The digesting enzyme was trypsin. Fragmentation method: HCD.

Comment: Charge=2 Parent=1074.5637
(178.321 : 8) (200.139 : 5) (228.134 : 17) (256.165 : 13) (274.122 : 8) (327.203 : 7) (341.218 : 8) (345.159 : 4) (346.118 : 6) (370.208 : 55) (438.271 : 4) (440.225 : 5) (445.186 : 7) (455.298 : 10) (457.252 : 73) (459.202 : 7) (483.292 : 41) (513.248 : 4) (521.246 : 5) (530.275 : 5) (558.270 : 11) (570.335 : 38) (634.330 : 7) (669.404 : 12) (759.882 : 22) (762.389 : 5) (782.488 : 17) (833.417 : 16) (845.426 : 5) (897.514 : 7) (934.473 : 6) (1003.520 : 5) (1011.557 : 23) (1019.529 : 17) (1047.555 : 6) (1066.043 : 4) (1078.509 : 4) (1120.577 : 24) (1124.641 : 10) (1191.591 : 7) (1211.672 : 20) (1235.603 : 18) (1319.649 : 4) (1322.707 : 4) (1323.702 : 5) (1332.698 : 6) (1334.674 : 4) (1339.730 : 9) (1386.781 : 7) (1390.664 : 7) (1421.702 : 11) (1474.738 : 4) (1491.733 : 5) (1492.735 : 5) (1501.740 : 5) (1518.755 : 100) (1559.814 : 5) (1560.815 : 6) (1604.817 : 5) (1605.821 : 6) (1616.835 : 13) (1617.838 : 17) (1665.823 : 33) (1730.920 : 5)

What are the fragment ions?
y14 at 1518.755, b3 at 370.208, b4 at 483.292, y15 at 1665.823, y10 at 1120.577, y14²⁺ at 759.882, y11 at 1235.603, int(LN) at 228.134, y9 at 1019.529, y15²⁺ at 833.417, b2 at 256.165, y13 at 1421.702, a4 at 455.298, int(LNI) at 341.218, y14-NH3 at 1501.740, int(LN-CO) at 200.139, y18²⁺ at 1003.520, y12 at 1334.674, p-NH3²⁺ at 1066.043

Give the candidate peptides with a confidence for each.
{"(+43.01)-VLNIFPSVDTPTC(+57.02)ATSVRK": "90%"}

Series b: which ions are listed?
b2, b3 and b4.

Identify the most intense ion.
Peak m/z 1518.755 -> y14: the last 14 residues (PSVDTPTCATSVRK), charge 1+.

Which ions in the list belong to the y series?
y9, y10, y11, y12, y13, y14, y15 and y18.

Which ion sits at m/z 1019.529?
It is y9 at m/z 1019.529: the last 9 residues (PTCATSVRK), charge 1+.